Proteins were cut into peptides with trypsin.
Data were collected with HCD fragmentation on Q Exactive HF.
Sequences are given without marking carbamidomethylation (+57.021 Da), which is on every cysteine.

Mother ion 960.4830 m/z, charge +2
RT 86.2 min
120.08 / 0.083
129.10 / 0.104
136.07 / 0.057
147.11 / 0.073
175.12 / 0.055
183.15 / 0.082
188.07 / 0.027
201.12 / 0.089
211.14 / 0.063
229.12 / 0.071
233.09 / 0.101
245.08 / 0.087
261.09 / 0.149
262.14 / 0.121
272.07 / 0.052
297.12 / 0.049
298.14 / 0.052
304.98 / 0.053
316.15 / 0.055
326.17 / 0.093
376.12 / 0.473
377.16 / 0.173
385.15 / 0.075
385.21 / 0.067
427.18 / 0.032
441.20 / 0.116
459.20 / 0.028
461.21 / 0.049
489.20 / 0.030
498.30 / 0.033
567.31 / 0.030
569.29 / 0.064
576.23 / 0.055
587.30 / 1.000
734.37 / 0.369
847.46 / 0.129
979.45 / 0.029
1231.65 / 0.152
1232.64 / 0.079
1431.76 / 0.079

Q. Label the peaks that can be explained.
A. 147.11 [y1 +K], 262.14 [y2 +D], 377.16 [y3 +D], 587.30 [y5 +PI], 734.37 [y6 +F], 847.46 [y7 +L], 1231.65 [y11], 1431.76 [y13 +SL], 261.09 [b2 +ME], 376.12 [b3 +D], 489.20 [b4 +L], 576.23 [b5 +S], 129.10 [y1-H2O], 569.29 [y5-H2O], 233.09 [a2], 461.21 [a4], 183.15 [int PI-CO], 201.12 [int LS], 211.14 [int PI], 229.12 [int DL], 245.08 [int ED], 298.14 [int DLS-H2O], 316.15 [int DLS], 326.17 [int PID], 385.21 [int LGDV], 441.20 [int PIDD], 120.08 [imm(F)]

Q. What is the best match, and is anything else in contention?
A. MEDLSLGDVLLFPIDDK [99%]

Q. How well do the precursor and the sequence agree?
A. The expected m/z is 960.4872, making the error -4.3 ppm.

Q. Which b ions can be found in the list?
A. b2, b3, b4 and b5.

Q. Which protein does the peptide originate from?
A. Chromodomain-helicase-DNA-binding protein 1-like (Chd1l, Q9CXF7), residues 777 to 793.

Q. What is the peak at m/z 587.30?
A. m/z: 587.30 | Ion: y5 | Description: the last 5 residues (PIDDK), charge 1+